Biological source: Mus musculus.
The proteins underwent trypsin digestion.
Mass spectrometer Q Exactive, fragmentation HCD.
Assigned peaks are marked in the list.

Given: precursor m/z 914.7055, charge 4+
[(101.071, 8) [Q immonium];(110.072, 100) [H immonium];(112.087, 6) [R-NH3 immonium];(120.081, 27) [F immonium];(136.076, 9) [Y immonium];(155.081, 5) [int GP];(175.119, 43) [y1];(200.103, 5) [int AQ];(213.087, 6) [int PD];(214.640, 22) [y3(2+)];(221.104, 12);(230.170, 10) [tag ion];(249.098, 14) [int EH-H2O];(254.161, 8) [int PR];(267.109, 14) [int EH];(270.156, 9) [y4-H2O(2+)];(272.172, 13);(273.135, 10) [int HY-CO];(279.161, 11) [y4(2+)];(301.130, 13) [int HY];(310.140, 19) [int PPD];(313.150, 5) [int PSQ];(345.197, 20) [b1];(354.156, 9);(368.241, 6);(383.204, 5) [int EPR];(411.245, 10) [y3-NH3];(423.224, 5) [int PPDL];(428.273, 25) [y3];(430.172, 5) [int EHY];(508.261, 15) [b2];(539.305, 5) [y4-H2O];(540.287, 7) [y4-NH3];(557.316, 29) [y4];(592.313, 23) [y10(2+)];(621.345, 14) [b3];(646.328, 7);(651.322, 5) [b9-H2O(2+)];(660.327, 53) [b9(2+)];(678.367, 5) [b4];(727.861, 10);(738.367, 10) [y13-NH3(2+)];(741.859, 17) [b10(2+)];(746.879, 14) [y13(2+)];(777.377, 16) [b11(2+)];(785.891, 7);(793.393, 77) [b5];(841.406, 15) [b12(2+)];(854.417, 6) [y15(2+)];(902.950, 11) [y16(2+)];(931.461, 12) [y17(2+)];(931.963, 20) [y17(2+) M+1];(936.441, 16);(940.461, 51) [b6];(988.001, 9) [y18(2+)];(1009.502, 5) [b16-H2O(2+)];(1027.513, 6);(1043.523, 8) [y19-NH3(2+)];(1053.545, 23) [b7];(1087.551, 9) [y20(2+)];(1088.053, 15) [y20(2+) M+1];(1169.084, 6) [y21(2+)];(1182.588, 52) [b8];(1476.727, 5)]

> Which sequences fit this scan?
[+229.1629]-DYLGDFIEHYAQLGPSQPPDLAQAQDEPRR
Probability correct: 99%

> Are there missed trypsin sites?
The missed-cleavage count is 1, with no cut after R29.

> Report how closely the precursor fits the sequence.
A theoretical m/z of 914.7049 puts the error at +0.6 ppm.

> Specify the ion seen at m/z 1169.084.
m/z 1169.084 is y21(2+): the last 21 residues (YAQLGPSQPPDLAQAQDEPRR), charge 2+.

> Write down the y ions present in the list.
y1, y3, y4, y10, y13, y15, y16, y17, y18, y20 and y21.